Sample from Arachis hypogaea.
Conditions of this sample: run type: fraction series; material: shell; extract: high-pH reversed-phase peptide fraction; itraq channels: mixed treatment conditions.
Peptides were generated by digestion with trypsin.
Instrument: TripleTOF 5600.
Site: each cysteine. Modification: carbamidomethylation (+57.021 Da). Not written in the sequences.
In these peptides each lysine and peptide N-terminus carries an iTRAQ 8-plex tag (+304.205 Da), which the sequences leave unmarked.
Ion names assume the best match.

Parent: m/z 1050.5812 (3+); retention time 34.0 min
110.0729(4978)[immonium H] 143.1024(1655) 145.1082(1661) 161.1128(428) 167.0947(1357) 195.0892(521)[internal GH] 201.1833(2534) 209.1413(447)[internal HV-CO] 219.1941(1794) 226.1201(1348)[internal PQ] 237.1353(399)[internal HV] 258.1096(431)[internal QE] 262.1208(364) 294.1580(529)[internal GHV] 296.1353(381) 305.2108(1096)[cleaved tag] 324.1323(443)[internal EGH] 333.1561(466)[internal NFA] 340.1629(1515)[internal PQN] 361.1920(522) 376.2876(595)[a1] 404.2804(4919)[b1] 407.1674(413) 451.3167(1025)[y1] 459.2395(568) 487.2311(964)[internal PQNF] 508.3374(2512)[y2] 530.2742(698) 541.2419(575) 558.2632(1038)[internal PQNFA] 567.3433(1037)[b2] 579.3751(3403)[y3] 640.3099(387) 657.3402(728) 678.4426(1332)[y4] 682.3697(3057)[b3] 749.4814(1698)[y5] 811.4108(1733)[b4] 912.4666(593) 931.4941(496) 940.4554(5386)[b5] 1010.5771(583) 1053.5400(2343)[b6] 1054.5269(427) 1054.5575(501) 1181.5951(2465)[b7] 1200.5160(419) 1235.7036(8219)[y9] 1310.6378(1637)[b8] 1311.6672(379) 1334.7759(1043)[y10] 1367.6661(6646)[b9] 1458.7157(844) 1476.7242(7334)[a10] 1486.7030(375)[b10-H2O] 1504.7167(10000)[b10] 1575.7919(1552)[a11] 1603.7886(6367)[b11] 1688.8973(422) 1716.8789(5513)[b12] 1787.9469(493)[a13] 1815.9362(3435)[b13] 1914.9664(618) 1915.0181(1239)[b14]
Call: VYDEELQEGHVLVVPQNFAVAGK
Conf.: 0.99
Modified residues: only the fixed ones; Formula: C129[13C]14H225N35[15N]2O42; Calculated mass: 3148.7018 Da; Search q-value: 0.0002; Neutral mass: 3148.722 Da